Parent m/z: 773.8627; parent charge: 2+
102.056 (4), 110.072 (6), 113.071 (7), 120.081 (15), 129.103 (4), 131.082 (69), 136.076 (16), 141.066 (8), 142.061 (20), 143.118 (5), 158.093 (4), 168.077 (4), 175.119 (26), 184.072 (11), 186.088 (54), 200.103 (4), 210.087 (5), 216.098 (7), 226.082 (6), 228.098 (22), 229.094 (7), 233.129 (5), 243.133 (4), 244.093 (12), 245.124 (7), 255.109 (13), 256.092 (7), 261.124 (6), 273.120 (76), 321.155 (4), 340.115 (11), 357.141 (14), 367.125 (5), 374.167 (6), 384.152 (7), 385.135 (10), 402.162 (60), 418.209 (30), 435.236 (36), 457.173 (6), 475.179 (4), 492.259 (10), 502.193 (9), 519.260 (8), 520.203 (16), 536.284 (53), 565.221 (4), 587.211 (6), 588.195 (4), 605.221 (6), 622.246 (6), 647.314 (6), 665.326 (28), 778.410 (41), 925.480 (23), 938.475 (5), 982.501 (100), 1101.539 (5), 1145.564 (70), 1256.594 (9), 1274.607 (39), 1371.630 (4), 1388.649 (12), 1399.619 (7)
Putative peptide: [Carbamidomethyl]-TNEYGFLETPYR (prob. 0.70); alternatively anything else (prob. 0.30)
What each peak is:
102.056 4 imm E
110.072 6 ?
113.071 7 ?
120.081 15 imm F
129.103 4 ?
131.082 69 a1
136.076 16 imm Y
141.066 8 ?
142.061 20 ?
143.118 5 ?
158.093 4 y1-NH3
168.077 4 ?
175.119 26 y1
184.072 11 ?
186.088 54 ?
200.103 4 ?
210.087 5 ?
216.098 7 internal NE-CO
226.082 6 internal NE-H2O
228.098 22 ?
229.094 7 ?
233.129 5 internal PY-CO
243.133 4 internal LE
244.093 12 internal NE
245.124 7 a2
255.109 13 b2-H2O
256.092 7 b2-NH3
261.124 6 internal PY
273.120 76 b2
321.155 4 y2-NH3
340.115 11 ?
357.141 14 ?
367.125 5 ?
374.167 6 a3
384.152 7 b3-H2O
385.135 10 b3-NH3
402.162 60 b3
418.209 30 y3-NH3
435.236 36 y3
457.173 6 ?
475.179 4 ?
492.259 10 ?
502.193 9 ?
519.260 8 y4-NH3
520.203 16 ?
536.284 53 y4
565.221 4 b4
587.211 6 ?
588.195 4 ?
605.221 6 b5-NH3
622.246 6 b5
647.314 6 y5-H2O
665.326 28 y5
778.410 41 y6
925.480 23 y7
938.475 5 ?
982.501 100 y8
1101.539 5 ?
1145.564 70 y9
1256.594 9 y10-H2O
1274.607 39 y10
1371.630 4 y11-NH3
1388.649 12 y11
1399.619 7 ?

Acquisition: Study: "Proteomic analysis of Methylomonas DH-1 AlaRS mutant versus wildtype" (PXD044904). Organism: Methylomonas sp. Sample conditions: strain: DH-1; material: cells; medium: nitrate mineral salts medium with 20% methane. Digest: trypsin. The spectra come from Q Exactive Plus, and fragmentation was by HCD.